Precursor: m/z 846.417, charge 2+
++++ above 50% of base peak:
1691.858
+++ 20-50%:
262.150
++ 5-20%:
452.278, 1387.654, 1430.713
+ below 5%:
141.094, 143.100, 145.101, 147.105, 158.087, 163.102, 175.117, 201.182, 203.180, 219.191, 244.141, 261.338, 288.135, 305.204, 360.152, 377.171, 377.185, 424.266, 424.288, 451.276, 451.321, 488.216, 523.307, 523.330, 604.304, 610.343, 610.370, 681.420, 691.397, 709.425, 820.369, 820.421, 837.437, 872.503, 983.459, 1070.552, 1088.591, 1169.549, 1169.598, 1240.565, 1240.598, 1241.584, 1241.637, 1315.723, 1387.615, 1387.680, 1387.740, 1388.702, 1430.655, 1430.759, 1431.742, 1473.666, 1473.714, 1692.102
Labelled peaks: y1 +R (175.12), y2 +S (262.15), y3 +N[+0.9840] (377.17), y5 +VQ (604.30), y7 +SE (820.37), y8 +Y (983.46), y10 +SV (1169.55), y11 +A (1240.57), b1 +[+304.2054]-F (452.28), b3 +AS (610.34), b4 +V (709.43), b10 (1430.71), y2-H2O (244.14), y3-NH3 (360.15), y4-NH3 (488.22), b4-H2O (691.40), b7-H2O (1070.55), b8-H2O (1169.60), a1 (424.29), a4 (681.42), precursor-H2O++ (837.44)
Candidates, best first:
  [+304.2054]-FASVYSEVQN[+0.9840]SR (confidence 99%)
Modifications: an iTRAQ 8-plex tag on the N-terminus and deamidation on N10; Chemical formula: C67[13C]7H114N19[15N]O25; Monoisotopic mass: 1690.8469 Da; Matched intensity: 35%; Bonds covered: 9 of 11; Precursor neutral mass: 1690.819 Da; Residues the ladder does not order: S6-E7, V8-Q9

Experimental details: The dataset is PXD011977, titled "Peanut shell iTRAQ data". Sample species: Arachis hypogaea. Conditions of this sample: run type: fraction series; material: shell; extract: high-pH reversed-phase peptide fraction; itraq channels: mixed treatment conditions. The protease used was trypsin. Mass spectrometer used: TripleTOF 5600.